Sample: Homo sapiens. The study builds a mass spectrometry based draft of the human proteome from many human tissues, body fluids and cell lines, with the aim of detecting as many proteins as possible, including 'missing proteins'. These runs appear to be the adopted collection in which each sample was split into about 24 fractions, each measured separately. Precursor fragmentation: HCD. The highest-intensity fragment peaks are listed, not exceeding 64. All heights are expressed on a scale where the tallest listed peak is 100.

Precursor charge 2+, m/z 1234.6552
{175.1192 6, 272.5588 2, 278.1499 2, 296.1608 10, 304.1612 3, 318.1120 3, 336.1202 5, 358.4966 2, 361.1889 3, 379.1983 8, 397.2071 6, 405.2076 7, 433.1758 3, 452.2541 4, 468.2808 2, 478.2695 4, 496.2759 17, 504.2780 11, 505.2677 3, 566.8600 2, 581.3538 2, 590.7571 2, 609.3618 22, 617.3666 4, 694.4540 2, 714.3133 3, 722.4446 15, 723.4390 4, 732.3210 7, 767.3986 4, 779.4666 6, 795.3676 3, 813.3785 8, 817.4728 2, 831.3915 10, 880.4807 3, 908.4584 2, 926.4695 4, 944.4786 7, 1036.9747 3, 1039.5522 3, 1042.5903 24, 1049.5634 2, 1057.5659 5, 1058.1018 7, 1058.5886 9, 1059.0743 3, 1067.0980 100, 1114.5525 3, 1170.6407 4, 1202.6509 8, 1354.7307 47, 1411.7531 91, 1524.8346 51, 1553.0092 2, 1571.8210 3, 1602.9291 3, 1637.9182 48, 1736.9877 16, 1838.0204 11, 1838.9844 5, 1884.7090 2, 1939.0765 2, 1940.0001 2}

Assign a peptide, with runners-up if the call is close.
STM(+15.99)PPTTVILGPSQPQSLIVTER, confident

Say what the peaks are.
175.1192: y1 | 304.1612: y2 | 405.2076: y3 | 504.2780: y4 | 617.3666: y5 | 817.4728: y7 | 1042.5903: y9 | 1170.6407: y10 | 1354.7307: y12 | 1411.7531: y13 | 1524.8346: y14 | 1637.9182: y15 | 1736.9877: y16 | 1838.0204: y17 | 1939.0765: y18 | 1067.0980: y20(2+) | 336.1202: b3 | 433.1758: b4 | 732.3210: b7 | 831.3915: b8 | 944.4786: b9 | 1057.5659: b10 | 1058.1018: y20-18(2+) | 1058.5886: y20-17(2+) | 318.1120: b3-18 | 714.3133: b7-18 | 813.3785: b8-18 | 880.4807: b9-64 | 926.4695: b9-18 | 1039.5522: b10-18 | 1202.6509: precursor-64(2+) | 278.1499: int. PPT-18 | 296.1608: int. PPT | 397.2071: int. PPTT | 496.2759: int. PPTTV | 609.3618: int. PPTTVI

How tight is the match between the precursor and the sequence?
That is an error of -1.4 ppm, since the calculated m/z is 1234.6569.

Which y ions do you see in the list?
y1, y2, y3, y4, y5, y7, y9, y10, y12, y13, y14, y15, y16, y17, y18 and y20.